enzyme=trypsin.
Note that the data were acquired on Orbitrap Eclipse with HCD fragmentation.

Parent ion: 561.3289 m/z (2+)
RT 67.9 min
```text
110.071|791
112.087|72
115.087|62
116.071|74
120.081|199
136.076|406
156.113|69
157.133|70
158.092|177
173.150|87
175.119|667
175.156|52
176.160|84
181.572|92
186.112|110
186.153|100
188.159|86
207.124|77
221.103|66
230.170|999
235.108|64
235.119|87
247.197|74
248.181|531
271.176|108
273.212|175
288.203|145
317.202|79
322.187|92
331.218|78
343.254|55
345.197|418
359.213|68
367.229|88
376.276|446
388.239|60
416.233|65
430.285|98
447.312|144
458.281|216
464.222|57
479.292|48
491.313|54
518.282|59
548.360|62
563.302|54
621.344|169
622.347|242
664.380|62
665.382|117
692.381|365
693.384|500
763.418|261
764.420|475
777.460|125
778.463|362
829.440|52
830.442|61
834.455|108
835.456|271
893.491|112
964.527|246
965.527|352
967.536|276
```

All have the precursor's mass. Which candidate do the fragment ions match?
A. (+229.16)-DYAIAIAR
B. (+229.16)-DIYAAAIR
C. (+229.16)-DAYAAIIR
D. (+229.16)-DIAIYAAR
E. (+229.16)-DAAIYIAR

Answer: B, (+229.16)-DIYAAAIR. b and y ions matched: 6 for A, 10 for B, 6 for C, 5 for D and 5 for E.

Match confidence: 0.99
Peak identities: y1 at 175.119, y2 at 288.203, y6 at 664.380, y7 at 777.460, b1 at 345.197, b2 at 458.281, b3 at 621.344, b4 at 692.381, b5 at 763.418, b6 at 834.455, y1-NH3 at 158.092, y2-NH3 at 271.176, a1 at 317.202, R-NH3 immonium at 112.087, Y immonium at 136.076, tag ion at 230.170